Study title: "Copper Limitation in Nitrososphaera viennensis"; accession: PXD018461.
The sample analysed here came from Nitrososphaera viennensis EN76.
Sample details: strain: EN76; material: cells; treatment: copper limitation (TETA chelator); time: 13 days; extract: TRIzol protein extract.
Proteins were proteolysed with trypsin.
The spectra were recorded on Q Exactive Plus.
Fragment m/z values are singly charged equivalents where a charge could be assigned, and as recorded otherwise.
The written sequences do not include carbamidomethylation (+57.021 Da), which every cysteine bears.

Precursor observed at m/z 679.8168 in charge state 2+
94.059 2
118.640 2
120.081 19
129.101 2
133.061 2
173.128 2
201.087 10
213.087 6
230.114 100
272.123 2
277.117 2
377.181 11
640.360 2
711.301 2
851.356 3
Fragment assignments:
230.114	y(2)
120.081	imm(F)
377.181	y(3)
201.087	b(2)
213.087	y(2)-NH3
851.356	b(8)-H2O
277.117	internal-EF
133.061	y(1)
272.123	b(3)
711.301	b(6)
Candidate peptides:
* EAAEFYASIFPN | very strong
PTMs: none
Monoisotopic mass: 1357.6190 Da
Precursor mass error: +0.0 ppm
Bond coverage: 6 of 11
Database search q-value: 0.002
Species: Nitrososphaera viennensis
Peptide ends: one end was not made by the enzyme